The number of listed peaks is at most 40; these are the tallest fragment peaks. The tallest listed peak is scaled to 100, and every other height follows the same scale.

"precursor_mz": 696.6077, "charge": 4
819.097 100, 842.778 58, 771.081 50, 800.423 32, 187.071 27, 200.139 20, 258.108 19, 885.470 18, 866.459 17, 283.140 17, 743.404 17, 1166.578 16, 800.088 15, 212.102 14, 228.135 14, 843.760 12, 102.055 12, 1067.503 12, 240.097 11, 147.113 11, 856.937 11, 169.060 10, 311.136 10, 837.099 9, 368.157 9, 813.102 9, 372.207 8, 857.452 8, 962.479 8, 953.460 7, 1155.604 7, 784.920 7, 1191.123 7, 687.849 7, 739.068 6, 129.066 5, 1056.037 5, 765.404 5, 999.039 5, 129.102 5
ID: EGAAGSPGGPRAAVQRSTSFGVPNANSIK
Match confidence: 0.90
Alternative assignments: none in contention
Mods: none | Protein match: Smoothelin (SMTN, P53814) | Residues: 774-802 | Organism: Homo sapiens
Identified fragments:
819.097 100 (y25+++), 842.778 58 (y26+++), 771.081 50 (y23+++), 800.423 32 (y24+++ isotope), 187.071 27 (b2), 200.139 20 (internal-VQ-CO), 258.108 19 (b3), 885.470 18 (y28+++), 866.459 17 (y27+++), 283.140 17 (internal-PNA), 743.404 17 (y7), 1166.578 16 (?), 800.088 15 (y24+++), 212.102 14 (internal-PN), 228.135 14 (internal-VQ), 843.760 12 (?), 102.055 12 (a1), 1067.503 12 (?), 240.097 11 (b3-H2O), 147.113 11 (y1), 856.937 11 (?), 169.060 10 (b2-H2O), 311.136 10 (b4-H2O), 837.099 9 (?), 368.157 9 (b5-H2O), 813.102 9 (?), 372.207 8 (y7++), 857.452 8 (?), 962.479 8 (b21-H2O++), 953.460 7 (?), 1155.604 7 (?), 784.920 7 (?), 1191.123 7 (y24-NH3++), 687.849 7 (?), 739.068 6 (?), 129.066 5 (internal-GA), 1056.037 5 (?), 765.404 5 (?), 999.039 5 (?), 129.102 5 (y1-H2O)

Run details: Sample source (organism): Homo sapiens. The proteins underwent trypsin digestion. Fragmentation method: HCD.